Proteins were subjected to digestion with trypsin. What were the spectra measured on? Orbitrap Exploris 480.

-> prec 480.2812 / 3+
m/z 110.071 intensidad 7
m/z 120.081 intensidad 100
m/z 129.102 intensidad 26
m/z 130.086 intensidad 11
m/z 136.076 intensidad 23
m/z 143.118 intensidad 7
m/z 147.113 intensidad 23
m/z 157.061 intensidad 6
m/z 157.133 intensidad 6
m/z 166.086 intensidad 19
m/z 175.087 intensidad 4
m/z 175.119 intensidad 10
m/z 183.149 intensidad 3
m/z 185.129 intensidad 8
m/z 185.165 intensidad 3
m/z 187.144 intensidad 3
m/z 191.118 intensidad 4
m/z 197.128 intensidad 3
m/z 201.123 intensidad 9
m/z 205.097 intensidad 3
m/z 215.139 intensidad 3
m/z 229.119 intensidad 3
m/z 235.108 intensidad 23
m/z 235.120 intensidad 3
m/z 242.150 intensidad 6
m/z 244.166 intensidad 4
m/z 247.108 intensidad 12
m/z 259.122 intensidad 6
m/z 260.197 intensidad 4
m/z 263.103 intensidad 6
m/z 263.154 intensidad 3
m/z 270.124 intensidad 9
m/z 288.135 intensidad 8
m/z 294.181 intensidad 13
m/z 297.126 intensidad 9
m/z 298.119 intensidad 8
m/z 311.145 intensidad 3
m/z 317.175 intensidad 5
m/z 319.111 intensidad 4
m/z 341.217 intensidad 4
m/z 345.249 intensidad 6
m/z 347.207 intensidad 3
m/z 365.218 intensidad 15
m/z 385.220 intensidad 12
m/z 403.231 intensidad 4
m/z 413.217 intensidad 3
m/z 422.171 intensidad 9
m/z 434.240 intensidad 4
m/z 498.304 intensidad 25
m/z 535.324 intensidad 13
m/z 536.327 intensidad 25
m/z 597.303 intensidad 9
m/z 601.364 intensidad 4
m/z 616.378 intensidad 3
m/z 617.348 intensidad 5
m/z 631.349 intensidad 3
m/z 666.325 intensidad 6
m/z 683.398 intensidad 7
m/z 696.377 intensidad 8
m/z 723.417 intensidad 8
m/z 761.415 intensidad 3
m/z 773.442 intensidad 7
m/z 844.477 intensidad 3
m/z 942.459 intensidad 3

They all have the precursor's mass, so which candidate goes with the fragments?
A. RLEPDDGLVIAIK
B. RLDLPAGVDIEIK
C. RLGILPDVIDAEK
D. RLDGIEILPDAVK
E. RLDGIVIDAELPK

B
In terms of matched b and y ions, the counts are 2 for A, 8 for B, 1 for C, 2 for D and 3 for E.

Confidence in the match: 99%
Ion assignments: [(129.10, "y1-H2O"), (130.09, "y1-NH3"), (147.11, "y1"), (260.20, "y2"), (385.22, "b3"), (403.23, "b8-NH3^2"), (498.30, "b4"), (617.35, "y5"), (723.42, "b7"), (773.44, "y7"), (844.48, "y8")]